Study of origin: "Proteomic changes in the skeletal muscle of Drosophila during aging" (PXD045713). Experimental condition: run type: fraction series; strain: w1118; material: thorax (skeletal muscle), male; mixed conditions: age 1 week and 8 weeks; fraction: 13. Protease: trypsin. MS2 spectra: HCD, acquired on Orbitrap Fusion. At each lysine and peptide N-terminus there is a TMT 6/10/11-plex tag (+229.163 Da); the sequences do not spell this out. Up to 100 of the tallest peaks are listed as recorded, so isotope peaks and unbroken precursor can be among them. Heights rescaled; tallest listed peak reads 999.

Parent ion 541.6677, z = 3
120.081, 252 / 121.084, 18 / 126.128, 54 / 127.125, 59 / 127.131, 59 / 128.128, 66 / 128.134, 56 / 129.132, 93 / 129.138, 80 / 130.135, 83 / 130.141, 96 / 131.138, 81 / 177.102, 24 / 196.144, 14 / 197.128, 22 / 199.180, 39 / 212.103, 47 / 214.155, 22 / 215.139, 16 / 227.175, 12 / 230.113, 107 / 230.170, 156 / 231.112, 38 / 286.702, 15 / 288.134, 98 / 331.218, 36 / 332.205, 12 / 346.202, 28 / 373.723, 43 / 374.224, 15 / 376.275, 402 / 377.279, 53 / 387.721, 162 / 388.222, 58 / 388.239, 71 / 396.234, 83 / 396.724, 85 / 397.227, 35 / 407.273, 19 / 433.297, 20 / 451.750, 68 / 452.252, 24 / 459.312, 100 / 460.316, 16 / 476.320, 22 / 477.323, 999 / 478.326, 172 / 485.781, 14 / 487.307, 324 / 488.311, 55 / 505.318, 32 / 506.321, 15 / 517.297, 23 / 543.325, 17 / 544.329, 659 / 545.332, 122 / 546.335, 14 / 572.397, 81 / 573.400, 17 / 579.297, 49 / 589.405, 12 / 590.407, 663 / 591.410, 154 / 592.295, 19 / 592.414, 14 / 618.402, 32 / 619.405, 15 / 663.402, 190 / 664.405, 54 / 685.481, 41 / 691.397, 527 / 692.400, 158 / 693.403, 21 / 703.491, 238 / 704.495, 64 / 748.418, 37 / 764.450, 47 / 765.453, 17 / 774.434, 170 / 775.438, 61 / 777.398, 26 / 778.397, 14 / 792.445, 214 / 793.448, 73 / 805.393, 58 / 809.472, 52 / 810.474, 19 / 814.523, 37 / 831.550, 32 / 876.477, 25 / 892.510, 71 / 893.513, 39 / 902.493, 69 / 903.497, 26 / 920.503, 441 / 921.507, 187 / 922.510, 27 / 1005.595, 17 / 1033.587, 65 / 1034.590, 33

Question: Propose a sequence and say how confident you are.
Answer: TGVGFTQLLTK
Match confidence: 99%

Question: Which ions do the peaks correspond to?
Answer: 120.081 -> immonium F; 121.084 -> immonium F 13C; 126.128 -> reporter; 127.125 -> reporter; 127.131 -> reporter; 128.128 -> reporter; 128.134 -> reporter; 129.132 -> reporter; 129.138 -> reporter; 130.135 -> reporter; 130.141 -> reporter; 131.138 -> reporter; 197.128 -> int(LT-H2O); 199.180 -> int(LL-CO); 212.103 -> int(TQ-H2O); 215.139 -> int(LT); 227.175 -> int(LL); 230.113 -> int(TQ); 230.170 -> tag ion; 286.702 -> y3-H2O++; 331.218 -> b1; 376.275 -> y1; 377.279 -> y1 13C; 388.239 -> b2; 407.273 -> y5-H2O++; 459.312 -> a3; 460.316 -> a3 13C; 477.323 -> y2; 478.326 -> y2 13C; 487.307 -> b3; 488.311 -> b3 13C; 544.329 -> b4; 545.332 -> b4 13C; 546.335 -> b4 13C2; 572.397 -> y3-H2O; 573.400 -> y3-H2O 13C; 590.407 -> y3; 591.410 -> y3 13C; 592.414 -> y3 13C2; 663.402 -> a5; 664.405 -> a5 13C; 685.481 -> y4-H2O; 691.397 -> b5; 692.400 -> b5 13C; 693.403 -> b5 13C2; 703.491 -> y4; 704.495 -> y4 13C; 764.450 -> a6; 765.453 -> a6 13C; 774.434 -> b6-H2O; 775.438 -> b6-H2O 13C; 792.445 -> b6; 793.448 -> b6 13C; 814.523 -> y5-NH3; 831.550 -> y5; 892.510 -> a7; 893.513 -> a7 13C; 902.493 -> b7-H2O; 903.497 -> b7-H2O 13C; 920.503 -> b7; 921.507 -> b7 13C; 922.510 -> b7 13C2; 1005.595 -> a8; 1033.587 -> b8; 1034.590 -> b8 13C

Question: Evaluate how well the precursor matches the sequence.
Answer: The calculated m/z is 541.6676, so the error is +0.2 ppm.

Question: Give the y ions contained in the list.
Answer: y1, y2, y3, y4 and y5.

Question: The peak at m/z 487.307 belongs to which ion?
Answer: m/z 487.307 = b3; the first 3 residues (TGV), charge 1+.

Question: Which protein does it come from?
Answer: GPN-loop GTPase (Dmel\CG3704, Q9V3R3), residues 251 to 261 (not unique: other genes encoding it, 1).